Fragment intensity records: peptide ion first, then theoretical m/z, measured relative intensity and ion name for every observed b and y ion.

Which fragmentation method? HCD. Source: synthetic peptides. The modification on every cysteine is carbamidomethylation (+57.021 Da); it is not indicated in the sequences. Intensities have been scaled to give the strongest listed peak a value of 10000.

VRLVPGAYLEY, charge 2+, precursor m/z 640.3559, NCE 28
182.081 2900 y1; 256.177 100 b2; 311.124 900 y2; 347.224 600 b7²⁺; 369.261 200 b3;
424.208 400 y3; 428.756 1801 b8²⁺; 468.329 4199 b4; 485.298 1000 b9²⁺; 549.819 700 b10²⁺;
587.271 200 y4; 622.404 200 b6; 693.441 3999 b7; 812.383 2000 y7; 856.504 10000 b8;
969.588 5601 b9; 1098.631 3101 b10

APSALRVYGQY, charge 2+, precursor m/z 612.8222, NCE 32
169.097 3201 b2; 182.081 3401 y1; 256.129 1801 b3; 310.140 1100 y2; 367.161 1100 y3;
577.304 4099 y10²⁺; 695.420 1200 b7; 785.394 1500 y6; 858.483 2900 b8; 898.478 2900 y7;
915.505 2300 b9; 969.515 3401 y8; 1043.563 3799 b10; 1056.547 10000 y9; 1153.600 1300 y10

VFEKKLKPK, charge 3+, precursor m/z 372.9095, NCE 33
147.113 3999 y1; 244.166 10000 y2; 247.144 700 b2; 371.271 1801 y6²⁺; 372.261 1700 y3;
435.792 1300 y7²⁺; 485.345 1500 y4; 509.326 3301 y8²⁺; 613.440 3701 y5; 741.535 2500 y6

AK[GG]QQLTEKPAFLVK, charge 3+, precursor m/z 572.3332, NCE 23
147.113 1300 y1; 246.181 400 y2; 314.182 1899 b2; 337.715 400 y6²⁺; 392.719 300 b6²⁺;
401.763 800 y7²⁺; 442.241 500 b3; 516.808 800 y9²⁺; 570.299 500 b4; 573.350 700 y10²⁺;
637.379 1400 y11²⁺; 674.424 2600 y6; 678.867 600 b11²⁺; 683.383 800 b5; 701.409 10000 y12²⁺;
735.409 1899 b12²⁺; 784.431 300 b6; 784.943 1100 b13²⁺; 802.519 300 y7; 822.478 500 y13²⁺;
913.474 1000 b7; 931.561 400 y8; 1032.609 400 y9

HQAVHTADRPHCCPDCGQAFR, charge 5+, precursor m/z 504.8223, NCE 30
175.119 2500 y1; 266.125 1899 b2; 287.148 1100 b5²⁺; 322.187 3201 y2; 337.162 300 b3;
337.672 500 b6²⁺; 369.671 300 y6²⁺; 393.224 10000 y3; 417.543 1100 b11³⁺; 436.230 1500 b4;
470.886 1300 b12³⁺; 508.755 400 b9²⁺; 521.283 3501 y4; 524.230 4800 b13³⁺; 573.289 300 b5;
578.305 5898 y5; 594.923 6299 b15³⁺; 625.810 2000 b11²⁺; 705.826 800 b12²⁺; 738.335 2200 y6;
785.841 1000 b13²⁺; 891.881 300 b15²⁺

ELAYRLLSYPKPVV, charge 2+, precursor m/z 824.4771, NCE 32
217.155 900 y2; 243.134 400 b2; 314.207 9800 y3; 442.302 500 y4; 473.771 100 b8²⁺;
539.355 1400 y5; 633.336 500 b5; 667.877 100 b11²⁺; 702.419 500 y6; 703.414 200 y12²⁺;
716.403 2700 b12²⁺; 746.420 300 b6; 759.956 200 y13²⁺; 765.938 500 b13²⁺; 789.451 200 y7;
859.504 1300 b7; 902.535 200 y8; 946.536 2000 b8; 1109.599 8101 b9; 1206.652 400 b10;
1334.747 10000 b11; 1405.820 200 y12

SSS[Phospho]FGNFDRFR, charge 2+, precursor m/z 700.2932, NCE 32
175.071 500 b2; 175.119 3601 y1; 322.187 2000 y2; 370.696 200 y5²⁺; 427.717 900 y6²⁺;
456.228 3101 y7²⁺; 478.288 7100 y3; 529.762 10000 y8²⁺; 593.315 500 y4; 613.261 1200 y9²⁺;
740.384 400 y5; 854.427 1200 y6; 911.448 500 y7; 1058.517 600 y8

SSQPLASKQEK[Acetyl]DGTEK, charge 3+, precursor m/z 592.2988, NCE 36
147.113 1700 y1; 175.071 1300 b2; 276.155 900 y2; 303.130 500 b3; 377.203 400 y3;
434.225 3799 y4; 549.251 1801 y5; 552.780 1400 y9²⁺; 596.296 2400 y10²⁺; 631.815 4800 y11²⁺;
671.336 300 b7; 688.357 3000 y12²⁺; 719.357 2500 y6; 736.883 10000 y13²⁺; 848.400 2400 y7;
976.458 2600 y8; 1104.553 1400 y9; 1191.585 2200 y10; 1262.622 2300 y11; 1375.706 500 y12

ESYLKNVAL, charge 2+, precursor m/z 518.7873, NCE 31
132.102 10000 y1; 203.139 5298 y2; 217.082 1700 b2; 302.207 100 y3; 368.187 100 b6²⁺;
380.145 1801 b3; 416.250 200 y4; 417.721 300 b7²⁺; 493.229 800 b4; 544.345 3401 y5;
621.324 600 b5; 657.429 1600 y6; 735.367 3101 b6; 820.493 900 y7; 834.436 3101 b7;
905.473 1000 b8; 907.525 300 y8

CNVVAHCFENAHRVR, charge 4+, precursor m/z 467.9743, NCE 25
175.119 600 y1; 275.081 2200 b2; 341.160 700 b6²⁺; 374.149 1100 b3; 376.717 1000 y6²⁺;
396.861 200 y9³⁺; 421.176 200 b7²⁺; 441.239 700 y7²⁺; 442.548 3701 y10³⁺; 466.227 10000 y11³⁺;
473.218 100 b4; 499.249 7900 y12³⁺; 514.773 2400 y8²⁺; 532.272 8999 y13³⁺; 544.255 400 b5;
570.286 3301 y14³⁺; 594.788 6499 y9²⁺; 663.318 1899 y10²⁺; 698.836 2300 y11²⁺; 748.370 1500 y12²⁺

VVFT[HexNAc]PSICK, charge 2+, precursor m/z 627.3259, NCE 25
147.113 100 y1; 199.144 6699 b2; 302.660 300 y5²⁺; 307.143 700 y2; 346.213 1100 b3;
604.312 10000 y5; 834.424 600 b6; 908.439 600 y6; 1055.508 2500 y7

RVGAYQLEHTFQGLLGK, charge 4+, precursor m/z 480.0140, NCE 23
147.113 500 y1; 159.113 200 y3²⁺; 204.134 1000 y2; 256.177 200 b2; 274.153 600 b5²⁺;
313.198 700 b3; 317.218 1700 y3; 338.182 1300 b6²⁺; 384.235 9399 b4; 394.724 400 b7²⁺;
414.900 300 y11³⁺; 430.302 300 y4; 457.586 300 y12³⁺; 459.246 400 b8²⁺; 477.577 300 b12³⁺;
487.324 2600 y5; 496.585 200 b13³⁺; 500.782 1500 y9²⁺; 511.940 500 y13³⁺; 547.299 5200 b5;
565.304 2300 y10²⁺; 578.299 1000 b10²⁺; 615.382 700 y6; 621.846 10000 y11²⁺; 651.833 1400 b11²⁺;
675.357 1600 b6; 685.875 3201 y12²⁺; 715.862 300 b12²⁺; 744.373 1500 b13²⁺; 762.451 300 y7;
767.407 300 y13²⁺; 863.499 500 y8; 1000.557 200 y9

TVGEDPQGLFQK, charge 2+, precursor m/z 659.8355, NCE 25
147.113 700 y1; 201.123 7500 b2; 258.145 1200 b3; 275.171 600 y2; 387.187 1200 b4;
409.232 900 y7²⁺; 422.240 1899 y3; 466.745 600 y8²⁺; 502.214 1801 b5; 535.324 200 y4;
559.777 1600 y10²⁺; 592.345 1100 y5; 609.312 800 y11²⁺; 720.404 200 y6; 727.326 200 b7;
817.457 5801 y7; 897.431 500 b9; 932.484 2300 y8; 1044.500 200 b10; 1061.526 600 y9;
1118.548 10000 y10; 1172.558 200 b11

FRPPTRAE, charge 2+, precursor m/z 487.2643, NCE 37
148.060 400 y1; 219.098 300 y2; 287.153 9800 y5²⁺; 304.177 3201 b2; 335.680 1801 y6²⁺;
375.199 200 y3; 378.219 600 b6²⁺; 401.230 300 b3; 413.738 500 b7²⁺; 476.246 300 y4;
573.299 2300 y5; 599.330 300 b5; 670.352 10000 y6